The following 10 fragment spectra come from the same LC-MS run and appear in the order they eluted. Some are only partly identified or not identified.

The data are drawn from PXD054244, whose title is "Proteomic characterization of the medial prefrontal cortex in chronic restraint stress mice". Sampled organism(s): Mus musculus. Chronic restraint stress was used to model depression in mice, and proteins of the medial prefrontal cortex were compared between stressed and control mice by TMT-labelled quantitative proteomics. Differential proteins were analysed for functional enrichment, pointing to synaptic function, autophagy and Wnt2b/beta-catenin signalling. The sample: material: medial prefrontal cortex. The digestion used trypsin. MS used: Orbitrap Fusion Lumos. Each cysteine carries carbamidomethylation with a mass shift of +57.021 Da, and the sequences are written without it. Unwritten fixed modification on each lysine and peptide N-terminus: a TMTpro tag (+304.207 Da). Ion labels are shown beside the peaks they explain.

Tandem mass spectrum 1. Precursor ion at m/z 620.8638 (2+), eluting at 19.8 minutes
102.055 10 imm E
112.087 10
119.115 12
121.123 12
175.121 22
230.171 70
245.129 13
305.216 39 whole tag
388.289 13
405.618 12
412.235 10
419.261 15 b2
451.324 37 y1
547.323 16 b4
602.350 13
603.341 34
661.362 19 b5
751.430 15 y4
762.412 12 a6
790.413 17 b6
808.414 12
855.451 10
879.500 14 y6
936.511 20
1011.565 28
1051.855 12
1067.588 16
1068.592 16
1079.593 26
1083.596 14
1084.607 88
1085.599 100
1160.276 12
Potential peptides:
1) GGAGNEK | highly likely, 85%

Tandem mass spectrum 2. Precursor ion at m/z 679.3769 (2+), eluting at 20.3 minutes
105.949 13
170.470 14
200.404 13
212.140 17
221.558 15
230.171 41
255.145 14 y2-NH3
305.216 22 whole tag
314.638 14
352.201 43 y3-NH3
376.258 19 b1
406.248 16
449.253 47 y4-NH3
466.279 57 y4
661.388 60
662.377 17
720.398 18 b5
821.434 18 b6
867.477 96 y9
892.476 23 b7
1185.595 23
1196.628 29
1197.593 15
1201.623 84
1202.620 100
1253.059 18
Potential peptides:
1) ADGTATAPPPR | highly likely, 85%

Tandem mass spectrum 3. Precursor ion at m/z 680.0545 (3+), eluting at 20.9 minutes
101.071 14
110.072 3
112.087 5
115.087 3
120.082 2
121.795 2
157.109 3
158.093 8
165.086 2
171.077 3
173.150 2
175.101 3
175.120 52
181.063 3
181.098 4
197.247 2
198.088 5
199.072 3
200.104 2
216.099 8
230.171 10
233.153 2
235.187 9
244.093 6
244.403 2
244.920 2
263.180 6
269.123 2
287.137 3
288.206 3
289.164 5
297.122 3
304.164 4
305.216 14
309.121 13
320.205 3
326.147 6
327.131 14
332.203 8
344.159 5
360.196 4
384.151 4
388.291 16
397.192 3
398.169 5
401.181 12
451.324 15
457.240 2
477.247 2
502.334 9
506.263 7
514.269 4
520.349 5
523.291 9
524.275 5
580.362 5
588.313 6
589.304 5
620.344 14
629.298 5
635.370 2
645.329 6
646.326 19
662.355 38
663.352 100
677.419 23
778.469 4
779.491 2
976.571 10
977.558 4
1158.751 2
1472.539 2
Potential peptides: none found

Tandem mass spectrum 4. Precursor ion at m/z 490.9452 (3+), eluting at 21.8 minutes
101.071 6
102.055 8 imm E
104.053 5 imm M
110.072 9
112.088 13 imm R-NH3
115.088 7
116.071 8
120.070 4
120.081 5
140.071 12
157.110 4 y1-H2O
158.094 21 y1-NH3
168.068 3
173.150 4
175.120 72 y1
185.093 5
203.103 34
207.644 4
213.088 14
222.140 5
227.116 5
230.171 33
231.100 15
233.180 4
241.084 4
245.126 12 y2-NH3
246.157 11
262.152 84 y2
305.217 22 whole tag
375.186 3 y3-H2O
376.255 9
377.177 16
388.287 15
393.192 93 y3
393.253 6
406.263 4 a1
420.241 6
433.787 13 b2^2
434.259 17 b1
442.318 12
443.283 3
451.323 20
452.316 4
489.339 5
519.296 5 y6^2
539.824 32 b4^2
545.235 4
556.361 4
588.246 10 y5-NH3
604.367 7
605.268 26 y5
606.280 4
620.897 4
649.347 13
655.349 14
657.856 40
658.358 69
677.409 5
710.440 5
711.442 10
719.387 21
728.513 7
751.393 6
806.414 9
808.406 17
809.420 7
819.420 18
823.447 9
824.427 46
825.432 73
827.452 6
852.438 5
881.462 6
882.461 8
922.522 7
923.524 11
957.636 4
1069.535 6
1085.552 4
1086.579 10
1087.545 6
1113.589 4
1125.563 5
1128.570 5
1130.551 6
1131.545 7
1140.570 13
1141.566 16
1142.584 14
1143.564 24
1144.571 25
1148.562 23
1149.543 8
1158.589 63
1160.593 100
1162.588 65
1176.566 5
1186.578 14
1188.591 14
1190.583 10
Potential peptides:
1) EKPDMSR | about even, 60%

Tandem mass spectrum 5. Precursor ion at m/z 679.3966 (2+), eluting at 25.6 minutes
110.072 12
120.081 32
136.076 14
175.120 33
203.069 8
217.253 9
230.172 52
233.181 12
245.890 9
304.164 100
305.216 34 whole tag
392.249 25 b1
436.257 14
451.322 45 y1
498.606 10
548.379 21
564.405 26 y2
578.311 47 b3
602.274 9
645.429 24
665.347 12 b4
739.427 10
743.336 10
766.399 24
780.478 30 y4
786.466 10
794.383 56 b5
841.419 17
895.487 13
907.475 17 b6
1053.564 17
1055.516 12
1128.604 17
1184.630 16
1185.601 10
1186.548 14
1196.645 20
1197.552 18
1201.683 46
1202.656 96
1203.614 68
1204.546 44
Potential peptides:
1) SADSELK | more likely than not, 70%

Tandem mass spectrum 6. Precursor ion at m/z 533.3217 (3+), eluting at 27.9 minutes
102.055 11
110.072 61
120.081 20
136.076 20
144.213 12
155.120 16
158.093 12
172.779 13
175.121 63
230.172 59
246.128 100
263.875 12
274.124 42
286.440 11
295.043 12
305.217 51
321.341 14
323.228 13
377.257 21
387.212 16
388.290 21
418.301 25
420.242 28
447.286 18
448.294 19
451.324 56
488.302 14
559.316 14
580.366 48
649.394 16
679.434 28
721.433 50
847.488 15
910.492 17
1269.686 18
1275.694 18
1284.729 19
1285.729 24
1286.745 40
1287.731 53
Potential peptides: no reliable match

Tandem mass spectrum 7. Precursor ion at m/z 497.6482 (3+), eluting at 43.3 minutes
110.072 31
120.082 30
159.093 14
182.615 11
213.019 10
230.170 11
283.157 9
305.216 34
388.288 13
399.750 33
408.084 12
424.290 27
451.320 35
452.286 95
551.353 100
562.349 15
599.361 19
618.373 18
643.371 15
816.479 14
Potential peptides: unknown

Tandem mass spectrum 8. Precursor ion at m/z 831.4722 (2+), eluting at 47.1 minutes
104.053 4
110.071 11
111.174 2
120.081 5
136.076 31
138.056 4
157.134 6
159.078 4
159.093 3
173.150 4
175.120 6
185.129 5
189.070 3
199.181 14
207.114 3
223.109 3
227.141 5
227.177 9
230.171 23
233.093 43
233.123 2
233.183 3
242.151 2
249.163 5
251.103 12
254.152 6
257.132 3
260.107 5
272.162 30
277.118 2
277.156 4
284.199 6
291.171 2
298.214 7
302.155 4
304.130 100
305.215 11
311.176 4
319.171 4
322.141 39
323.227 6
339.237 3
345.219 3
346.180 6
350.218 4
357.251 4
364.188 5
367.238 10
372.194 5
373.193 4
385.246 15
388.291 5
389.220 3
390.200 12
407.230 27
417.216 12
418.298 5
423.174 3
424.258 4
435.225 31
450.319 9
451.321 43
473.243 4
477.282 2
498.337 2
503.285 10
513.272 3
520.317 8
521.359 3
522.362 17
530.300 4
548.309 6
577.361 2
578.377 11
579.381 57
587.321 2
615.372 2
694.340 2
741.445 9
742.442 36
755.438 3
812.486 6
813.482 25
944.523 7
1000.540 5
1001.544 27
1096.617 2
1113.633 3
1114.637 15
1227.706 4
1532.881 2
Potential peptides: no peptide assigned

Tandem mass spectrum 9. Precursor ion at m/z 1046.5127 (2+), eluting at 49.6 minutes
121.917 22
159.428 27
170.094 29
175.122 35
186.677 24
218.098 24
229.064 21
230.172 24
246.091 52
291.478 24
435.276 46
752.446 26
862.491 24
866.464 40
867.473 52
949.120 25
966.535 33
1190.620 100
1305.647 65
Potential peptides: no confident match

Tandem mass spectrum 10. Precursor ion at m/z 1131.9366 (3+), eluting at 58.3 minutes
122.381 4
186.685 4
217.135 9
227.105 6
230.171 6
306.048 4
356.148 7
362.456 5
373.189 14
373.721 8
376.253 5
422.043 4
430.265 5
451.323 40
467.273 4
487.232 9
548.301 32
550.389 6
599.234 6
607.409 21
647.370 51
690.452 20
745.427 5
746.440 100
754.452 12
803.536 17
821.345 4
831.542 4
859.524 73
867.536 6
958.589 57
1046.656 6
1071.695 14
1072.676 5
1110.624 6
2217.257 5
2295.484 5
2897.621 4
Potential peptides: no reliable match